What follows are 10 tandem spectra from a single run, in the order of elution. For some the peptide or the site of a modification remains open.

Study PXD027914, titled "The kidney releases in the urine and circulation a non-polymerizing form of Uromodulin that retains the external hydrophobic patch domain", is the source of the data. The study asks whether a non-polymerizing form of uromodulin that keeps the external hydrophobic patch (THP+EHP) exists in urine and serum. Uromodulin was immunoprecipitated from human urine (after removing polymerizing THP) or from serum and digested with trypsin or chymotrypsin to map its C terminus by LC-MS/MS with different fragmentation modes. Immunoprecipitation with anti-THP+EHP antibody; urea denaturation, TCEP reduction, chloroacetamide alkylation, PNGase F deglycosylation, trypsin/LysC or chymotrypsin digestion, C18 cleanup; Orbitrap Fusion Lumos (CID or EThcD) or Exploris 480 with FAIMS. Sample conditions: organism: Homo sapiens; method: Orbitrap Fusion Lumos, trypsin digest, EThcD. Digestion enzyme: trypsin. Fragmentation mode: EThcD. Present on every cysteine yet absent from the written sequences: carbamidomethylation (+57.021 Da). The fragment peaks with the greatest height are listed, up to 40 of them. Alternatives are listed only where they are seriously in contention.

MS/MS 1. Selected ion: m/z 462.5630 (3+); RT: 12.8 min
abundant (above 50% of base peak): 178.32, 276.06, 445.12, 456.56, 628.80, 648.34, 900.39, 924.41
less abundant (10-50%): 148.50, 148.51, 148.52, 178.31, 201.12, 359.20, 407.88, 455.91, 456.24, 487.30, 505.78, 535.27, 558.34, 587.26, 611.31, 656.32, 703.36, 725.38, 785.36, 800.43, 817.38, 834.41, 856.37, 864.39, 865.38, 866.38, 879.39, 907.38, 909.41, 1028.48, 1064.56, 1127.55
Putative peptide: QSCPPTPDKVEK
Confidence: 99%
Next best: none
Monoisotopic mass: 1384.6657 Da; Order not shown by the fragments: Q1-C3, T6-P7
Peak annotations: z3 (359.20) | p-H2O^3 (456.56) | z4 (487.30) | y9^2 (505.78) | c5 (587.26) | c11^2 (628.80) | c7 (785.36) | z7 (800.43) | c8 (900.39) | c9 (1028.48) | c10 (1127.55)

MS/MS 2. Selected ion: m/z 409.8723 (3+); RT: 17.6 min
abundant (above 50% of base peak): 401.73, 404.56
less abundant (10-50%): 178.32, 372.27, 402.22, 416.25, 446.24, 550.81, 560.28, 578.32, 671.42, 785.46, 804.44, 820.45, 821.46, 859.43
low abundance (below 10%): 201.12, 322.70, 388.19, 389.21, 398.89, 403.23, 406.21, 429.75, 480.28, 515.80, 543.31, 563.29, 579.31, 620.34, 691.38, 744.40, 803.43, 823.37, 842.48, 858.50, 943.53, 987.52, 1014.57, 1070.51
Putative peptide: FIQDKEYER
Confidence: 85%
Next best: something unlisted (15%)
Monoisotopic mass: 1226.5932 Da; Order not shown by the fragments: F1-Q3, D4-E8
Peak annotations: b3 (389.21) | z6 (823.37) | c8 (1070.51)

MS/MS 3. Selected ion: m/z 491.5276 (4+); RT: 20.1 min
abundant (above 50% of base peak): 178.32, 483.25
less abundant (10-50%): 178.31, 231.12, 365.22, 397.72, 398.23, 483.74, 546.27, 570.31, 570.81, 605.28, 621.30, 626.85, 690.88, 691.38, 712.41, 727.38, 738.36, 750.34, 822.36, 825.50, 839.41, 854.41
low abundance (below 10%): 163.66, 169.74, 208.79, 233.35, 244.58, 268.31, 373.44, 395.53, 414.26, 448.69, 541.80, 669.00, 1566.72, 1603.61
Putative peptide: AHTLTHGHPLGLQKPLDK
Confidence: 60%
Next best: something unlisted (40%)
Peak annotations: c10^2 (541.80) | c11^2 (570.31) | c11^2 iso1 (570.81) | c12^2 (626.85) | c13^2 (690.88) | c13^2 iso1 (691.38) | z6 (712.41) | z7 (825.50)

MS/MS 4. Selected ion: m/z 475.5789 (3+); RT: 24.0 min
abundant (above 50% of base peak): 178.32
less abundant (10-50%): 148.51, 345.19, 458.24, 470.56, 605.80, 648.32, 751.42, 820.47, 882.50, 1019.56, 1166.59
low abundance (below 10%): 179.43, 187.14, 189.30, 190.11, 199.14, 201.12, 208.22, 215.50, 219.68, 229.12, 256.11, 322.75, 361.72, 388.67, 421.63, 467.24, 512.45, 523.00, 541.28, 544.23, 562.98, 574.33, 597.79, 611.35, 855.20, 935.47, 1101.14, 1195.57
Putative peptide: TIELHLTGHM[+15.9949]EK
Confidence: 95%
Next best: none
Monoisotopic mass: 1423.7130 Da; Order not shown by the fragments: T1-I2, L4-H5, L6-G8
Peak annotations: a2 (187.14) | y9^2 (541.28) | z4 (544.23) | z10^2 (597.79) | y10^2 (605.80) | c5 (611.35) | c11^2 (648.32) | c8 (882.50) | c9 (1019.56) | c10 (1166.59) | z10+H (1195.57)

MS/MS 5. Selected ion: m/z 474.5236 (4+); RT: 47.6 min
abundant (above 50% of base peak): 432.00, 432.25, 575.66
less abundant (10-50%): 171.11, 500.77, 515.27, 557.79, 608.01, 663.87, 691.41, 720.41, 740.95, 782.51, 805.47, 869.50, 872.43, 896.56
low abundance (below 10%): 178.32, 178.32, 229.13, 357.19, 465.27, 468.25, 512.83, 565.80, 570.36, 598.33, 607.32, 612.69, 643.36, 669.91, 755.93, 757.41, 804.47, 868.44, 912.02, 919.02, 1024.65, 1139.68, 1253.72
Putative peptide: GIPTALIVNKDNKVEQR
Confidence: 99%
Next best: none
Monoisotopic mass: 1894.0636 Da; Order not shown by the fragments: P3-T4
Peak annotations: b2 (171.11) | y15^4 (432.00) | y15^4 iso1 (432.25) | z8^2 (500.77) | c10^2 (512.83) | z4 (515.27) | z9^2 (557.79) | y9^2 (565.80) | c6 (570.36) | y15^3 (575.66) | z10^2 (607.32) | z16^3 (608.01) | z5 (643.36) | z11^2 (663.87) | c13^2 (691.41) | z12^2 (720.41) | c14^2 (740.95) | z13^2 (755.93) | z6 (757.41) | c8 (782.51) | c15^2 (805.47) | c16^2 (869.50) | z7 (872.43) | c9 (896.56) | c10 (1024.65) | c11 (1139.68) | c12 (1253.72)

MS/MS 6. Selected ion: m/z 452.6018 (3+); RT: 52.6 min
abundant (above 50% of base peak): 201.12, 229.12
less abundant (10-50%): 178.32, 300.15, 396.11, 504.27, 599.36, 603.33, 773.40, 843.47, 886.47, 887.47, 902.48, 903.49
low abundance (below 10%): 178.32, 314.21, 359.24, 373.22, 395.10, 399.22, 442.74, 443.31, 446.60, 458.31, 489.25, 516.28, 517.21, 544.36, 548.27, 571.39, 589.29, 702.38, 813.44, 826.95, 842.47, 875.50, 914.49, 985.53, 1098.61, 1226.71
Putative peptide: ASNLPAIETALKK
Confidence: 90%
Next best: none
Monoisotopic mass: 1354.7820 Da; Order not shown by the fragments: A1-S2, N3-E8
Peak annotations: z4 (443.31) | p-H2O^3 (446.60) | z5 (544.36) | y11^2 (599.36) | c8 (813.44) | c9 (914.49) | c10 (985.53) | c11 (1098.61) | c12 (1226.71)

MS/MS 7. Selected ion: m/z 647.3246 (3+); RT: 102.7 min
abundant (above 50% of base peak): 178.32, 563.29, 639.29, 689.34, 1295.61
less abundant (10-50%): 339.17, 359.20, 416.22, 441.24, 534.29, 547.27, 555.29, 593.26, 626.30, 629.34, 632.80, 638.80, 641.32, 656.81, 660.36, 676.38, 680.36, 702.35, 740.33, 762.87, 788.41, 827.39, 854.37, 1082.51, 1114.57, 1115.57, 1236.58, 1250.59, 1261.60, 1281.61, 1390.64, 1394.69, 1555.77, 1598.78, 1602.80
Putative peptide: TGYLVEM[+15.9949]GPTAQIFGSPR
Confidence: 99%
Next best: none
Monoisotopic mass: 1938.9509 Da; Order not shown by the fragments: T1-Y3, L4-V5, G8-T10, S16-R18
Peak annotations: c3 (339.17) | y3 (359.20) | y4 (416.22) | b5 (534.29) | z5 (547.27) | y5 (563.29) | p-H2O^3 (641.32) | z6 (660.36) | y6 (676.38) | c6 (680.36) | z7 (788.41) | c7 (827.39) | c10 (1082.51) | z11 (1114.57) | z11+H (1115.57) | z12 (1261.60) | c12 (1281.61) | z13 (1390.64) | c13 (1394.69) | c15 (1598.78) | z15 (1602.80)

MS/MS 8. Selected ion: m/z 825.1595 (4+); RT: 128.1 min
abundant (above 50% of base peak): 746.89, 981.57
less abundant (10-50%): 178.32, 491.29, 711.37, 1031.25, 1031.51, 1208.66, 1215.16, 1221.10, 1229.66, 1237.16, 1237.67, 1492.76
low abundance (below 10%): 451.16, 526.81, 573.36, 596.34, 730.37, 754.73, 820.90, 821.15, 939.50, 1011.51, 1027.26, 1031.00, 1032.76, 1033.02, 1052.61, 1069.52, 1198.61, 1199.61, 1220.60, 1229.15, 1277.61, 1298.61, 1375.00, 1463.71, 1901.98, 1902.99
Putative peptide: QLDDIQERFDSYQNEVVTHFNSTATLVK
Confidence: 60%
Next best: something unlisted (40%)
Peak annotations: c6 (730.37) | p-NH3^4 (820.90) | p-NH3^4 iso1 (821.15) | z18^2 (1011.51) | z21^2 (1220.60) | z21^2 iso1 (1221.10) | c10 (1277.61) | c21^2 (1298.61)

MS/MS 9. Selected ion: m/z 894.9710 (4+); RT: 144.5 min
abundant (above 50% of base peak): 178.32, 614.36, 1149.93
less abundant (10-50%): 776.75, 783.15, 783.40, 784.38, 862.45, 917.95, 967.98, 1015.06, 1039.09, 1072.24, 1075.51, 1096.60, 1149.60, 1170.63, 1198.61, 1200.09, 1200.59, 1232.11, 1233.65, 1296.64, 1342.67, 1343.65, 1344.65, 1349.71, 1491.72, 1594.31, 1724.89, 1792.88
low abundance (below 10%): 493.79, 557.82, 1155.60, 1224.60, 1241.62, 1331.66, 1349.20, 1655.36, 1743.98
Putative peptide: NHVPVLAIAAQIPSSEVGLNYFQETHPQELFK
Confidence: 90%
Next best: none
Monoisotopic mass: 3575.8413 Da; Order not shown by the fragments: V3-A9, P13-S14, S15-V17, G18-Q23, E24-E29, L30-F31
Peak annotations: b10^2 (493.79) | b11^2 (557.82) | b12^2 (614.36) | z15^2 (917.95) | z18^2 (1075.51) | z31^3 (1149.60) | c31^3 (1149.93) | y21^2 (1232.11) | c23^2 (1233.65) | z10+H (1241.62) | y23^2 (1331.66) | c29^2 (1594.31) | z30^2 (1655.36) | c17 (1743.98)

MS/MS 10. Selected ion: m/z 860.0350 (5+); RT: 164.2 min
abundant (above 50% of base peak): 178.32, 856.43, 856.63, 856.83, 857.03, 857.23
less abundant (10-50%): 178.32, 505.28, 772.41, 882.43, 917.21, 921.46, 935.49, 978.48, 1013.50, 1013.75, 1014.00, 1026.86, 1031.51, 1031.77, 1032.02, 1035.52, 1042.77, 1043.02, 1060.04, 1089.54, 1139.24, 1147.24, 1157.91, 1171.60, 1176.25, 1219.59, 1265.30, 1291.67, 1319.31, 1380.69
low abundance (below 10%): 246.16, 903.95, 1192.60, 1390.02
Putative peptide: LNPYTFELFLKDDAKGDPFINESHVVAFGWGTAEQLAR
Confidence: 90%
Next best: none
Monoisotopic mass: 4295.1328 Da; Order not shown by the fragments: L1-P3, T5-E7, F9-G16, D17-F19, E22-A27, F28-G29, W30-G31, T32-L36, A37-R38
Peak annotations: y2 (246.16) | c4 (505.28) | z7 (772.41) | p-H2O^5 (856.43) | p-NH3^5 (856.63) | p-NH3^5 iso1 (856.83) | p-NH3^5 iso2 (857.03) | p-NH3^5 iso3 (857.23) | c7 (882.43) | z17^2 (921.46) | c16^2 (935.49) | b8 (978.48) | c27^3 (1026.86) | y9 (1031.51) | y19^2 (1043.02) | z31^3 (1139.24) | c20^2 (1171.60) | z11 (1219.59) | z35^3 (1319.31)